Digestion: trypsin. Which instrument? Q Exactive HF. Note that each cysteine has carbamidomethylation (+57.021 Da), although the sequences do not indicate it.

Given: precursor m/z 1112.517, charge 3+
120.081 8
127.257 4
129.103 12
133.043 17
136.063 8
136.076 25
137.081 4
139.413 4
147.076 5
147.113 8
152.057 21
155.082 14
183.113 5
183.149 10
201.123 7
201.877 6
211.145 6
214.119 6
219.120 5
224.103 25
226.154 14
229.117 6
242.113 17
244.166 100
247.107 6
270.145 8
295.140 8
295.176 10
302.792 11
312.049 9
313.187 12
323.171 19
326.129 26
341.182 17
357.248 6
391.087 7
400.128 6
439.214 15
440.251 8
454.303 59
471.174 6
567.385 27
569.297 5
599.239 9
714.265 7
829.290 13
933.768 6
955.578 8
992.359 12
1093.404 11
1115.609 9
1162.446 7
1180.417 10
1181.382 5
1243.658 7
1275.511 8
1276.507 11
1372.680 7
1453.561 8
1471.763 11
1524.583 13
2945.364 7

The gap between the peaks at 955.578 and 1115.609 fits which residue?
For a gap of 160.031, the match is cysteine (C) with carbamidomethylation, with residue mass 160.031.

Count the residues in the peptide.
It has 30 residues.

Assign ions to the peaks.
147.113 y1 | 244.166 y2 | 357.248 y3 | 454.303 y4 | 567.385 y5 | 955.578 y9 | 1115.609 y10 | 1243.658 y11 | 1471.763 y13 | 326.129 b3 | 439.214 b4 | 599.239 b5 | 714.265 b6 | 829.290 b7 | 992.359 b8 | 1093.404 b9 | 1180.417 b10 | 1453.561 b12 | 1524.583 b13 | 129.103 y1-H2O | 226.154 y2-H2O | 1162.446 b10-H2O | 1275.511 b11-H2O | 1276.507 b23-NH3++ | 155.082 internal PG | 183.113 internal SL-H2O | 183.149 internal LP-CO | 201.123 internal SL | 211.145 internal LP | 224.103 internal PGS-H2O | 229.117 internal VE | 242.113 internal PGS | 341.182 internal PGSV | 391.087 internal CDD | 440.251 internal PGSVV | 133.043 C(cam) immonium | 136.076 Y immonium | 137.081 Y immonium isotope

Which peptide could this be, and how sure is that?
MGHICDDYTSLCAPGSVVEQCSTSILPLPK
Reliability: confident, 99%

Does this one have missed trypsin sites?
None were missed.